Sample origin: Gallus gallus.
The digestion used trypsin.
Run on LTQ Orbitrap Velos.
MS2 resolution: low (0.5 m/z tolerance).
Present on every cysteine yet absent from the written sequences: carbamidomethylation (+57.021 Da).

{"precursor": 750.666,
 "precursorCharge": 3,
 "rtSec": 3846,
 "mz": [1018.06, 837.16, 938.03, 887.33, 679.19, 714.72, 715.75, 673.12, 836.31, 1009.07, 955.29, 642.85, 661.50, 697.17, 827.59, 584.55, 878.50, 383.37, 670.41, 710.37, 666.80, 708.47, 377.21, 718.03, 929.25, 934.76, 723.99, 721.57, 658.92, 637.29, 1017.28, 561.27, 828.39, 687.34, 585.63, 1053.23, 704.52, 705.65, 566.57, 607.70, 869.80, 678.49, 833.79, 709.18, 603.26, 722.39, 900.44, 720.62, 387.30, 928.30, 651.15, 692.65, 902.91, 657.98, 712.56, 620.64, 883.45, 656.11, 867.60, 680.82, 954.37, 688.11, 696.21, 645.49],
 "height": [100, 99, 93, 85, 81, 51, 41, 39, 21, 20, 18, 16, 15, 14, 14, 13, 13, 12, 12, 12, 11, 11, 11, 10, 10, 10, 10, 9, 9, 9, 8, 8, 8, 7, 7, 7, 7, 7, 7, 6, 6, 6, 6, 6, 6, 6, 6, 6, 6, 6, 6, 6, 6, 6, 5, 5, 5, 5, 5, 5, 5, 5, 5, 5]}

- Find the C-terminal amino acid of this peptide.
  Lysine, i.e. K.

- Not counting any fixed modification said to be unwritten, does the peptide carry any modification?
  No, none to report.

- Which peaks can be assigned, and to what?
  383.37 = y3 +HVK, 645.49 = y5 +FD, 883.45 = y7 +HT, 584.55 = y9²⁺ +HF, 657.98 = y10²⁺ +F, 714.72 = y11²⁺ +N, 836.31 = y13²⁺ +WG, 887.33 = y14²⁺ +T, 1017.28 = y16²⁺ +CT, 377.21 = b3 +SEC, 934.76 = b15²⁺, 827.59 = y13-H2O²⁺, 561.27 = b5-H2O

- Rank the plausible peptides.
  SECTTWGNFHFHTFDHVK
Probability: 99%

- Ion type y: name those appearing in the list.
  y3, y5, y7, y9, y10, y11, y13, y14 and y16.

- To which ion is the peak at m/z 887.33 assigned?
  For m/z 887.33, the assignment is y14²⁺: the last 14 residues (TWGNFHFHTFDHVK), charge 2+.

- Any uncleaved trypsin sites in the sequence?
  Missed sites: 0.

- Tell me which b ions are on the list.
  b3 and b15.